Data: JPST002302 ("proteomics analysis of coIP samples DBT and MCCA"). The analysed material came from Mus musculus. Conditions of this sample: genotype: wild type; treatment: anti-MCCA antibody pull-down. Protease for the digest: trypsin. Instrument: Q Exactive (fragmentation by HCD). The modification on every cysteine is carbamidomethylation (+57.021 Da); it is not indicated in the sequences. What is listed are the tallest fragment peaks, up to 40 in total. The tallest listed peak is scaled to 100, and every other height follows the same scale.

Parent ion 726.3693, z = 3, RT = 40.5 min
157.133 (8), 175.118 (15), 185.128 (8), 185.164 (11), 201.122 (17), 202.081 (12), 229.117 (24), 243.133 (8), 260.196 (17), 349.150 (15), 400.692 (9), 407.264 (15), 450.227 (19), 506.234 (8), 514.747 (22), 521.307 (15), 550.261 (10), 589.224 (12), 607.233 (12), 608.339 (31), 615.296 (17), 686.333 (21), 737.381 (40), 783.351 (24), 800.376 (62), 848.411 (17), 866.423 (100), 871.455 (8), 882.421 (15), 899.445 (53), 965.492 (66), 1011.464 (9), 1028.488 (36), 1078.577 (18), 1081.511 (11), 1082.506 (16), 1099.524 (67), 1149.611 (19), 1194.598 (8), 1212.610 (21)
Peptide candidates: {"[Acetyl]-KSDLEANVEALVEESNFLK": "very likely"}
Modifications: acetylation on the N-terminus; Elemental formula: C95H153N23O35; Calculated monoisotopic mass: 2176.0899 Da; Bonds covered: 13 of 18; Residues whose order the peaks leave open: K1-E5, L18-K19
Marked peaks: 260.20 y(2), 407.26 y(3), 521.31 y(4), 608.34 y(5), 737.38 y(6), 866.42 y(7), 965.49 y(8), 1078.58 y(9), 1149.61 y(10), 615.30 b(5), 686.33 b(6), 800.38 b(7), 400.69 b(7)++, 899.45 b(8), 450.23 b(8)++, 1028.49 b(9), 514.75 b(9)++, 1099.52 b(10), 550.26 b(10)++, 1212.61 b(11), 848.41 y(7)-H2O, 783.35 b(7)-NH3, 882.42 b(8)-NH3, 1011.46 b(9)-NH3, 506.23 b(9)-NH3++, 1081.51 b(10)-H2O, 1082.51 b(10)-NH3, 1194.60 b(11)-H2O, 871.46 a(8), 157.13 int. AL-CO, 185.13 int. AL, 201.12 int. DL-CO, 202.08 int. SN, 229.12 int. DL, 243.13 int. LE, 349.15 int. SNF